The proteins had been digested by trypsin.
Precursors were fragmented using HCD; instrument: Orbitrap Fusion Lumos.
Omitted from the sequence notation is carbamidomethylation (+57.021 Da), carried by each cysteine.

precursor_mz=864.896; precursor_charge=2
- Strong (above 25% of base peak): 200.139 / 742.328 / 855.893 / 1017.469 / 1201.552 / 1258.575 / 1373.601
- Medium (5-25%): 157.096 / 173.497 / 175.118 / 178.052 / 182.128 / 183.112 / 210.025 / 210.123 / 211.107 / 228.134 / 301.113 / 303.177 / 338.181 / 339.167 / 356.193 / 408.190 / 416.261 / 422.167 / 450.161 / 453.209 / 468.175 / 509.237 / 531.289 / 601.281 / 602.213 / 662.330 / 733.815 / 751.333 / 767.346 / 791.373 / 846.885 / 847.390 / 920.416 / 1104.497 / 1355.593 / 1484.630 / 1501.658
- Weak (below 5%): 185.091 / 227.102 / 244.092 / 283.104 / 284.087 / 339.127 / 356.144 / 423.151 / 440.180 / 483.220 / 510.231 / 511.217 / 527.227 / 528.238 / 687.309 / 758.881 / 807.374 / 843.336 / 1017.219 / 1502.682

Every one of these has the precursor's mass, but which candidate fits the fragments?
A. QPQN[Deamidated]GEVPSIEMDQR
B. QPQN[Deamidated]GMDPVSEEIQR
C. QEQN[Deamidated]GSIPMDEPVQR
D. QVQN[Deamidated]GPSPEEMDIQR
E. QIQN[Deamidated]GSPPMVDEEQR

The answer is D, QVQN[Deamidated]GPSPEEMDIQR. Number of matched b and y ions: 3 for A, 3 for B, 2 for C, 20 for D and 2 for E.

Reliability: firm
Annotation: {"157.096": "int PS-28", "175.118": "y1", "185.091": "int PS", "200.139": "a2", "210.123": "b2-18", "211.107": "b2-17", "227.102": "int PE", "228.134": "b2", "244.092": "int QN[Deamidated]", "301.113": "int QN[Deamidated]G", "303.177": "y2", "338.181": "b3-18", "339.167": "b3-17", "356.144": "int PEE", "356.193": "b3", "416.261": "y3", "453.209": "b4-18", "509.237": "y8^2", "510.231": "b5-18", "511.217": "b5-17", "528.238": "b5", "531.289": "y4", "601.281": "y10^2", "602.213": "int PEEMD", "662.330": "y5", "687.309": "y12^2", "742.328": "y13-18^2", "751.333": "y13^2", "791.373": "y6", "855.893": "parent-18^2", "920.416": "y7", "1017.469": "y8", "1104.497": "y9", "1201.552": "y10", "1258.575": "y11", "1355.593": "y12-18", "1373.601": "y12", "1484.630": "y13-17", "1501.658": "y13"}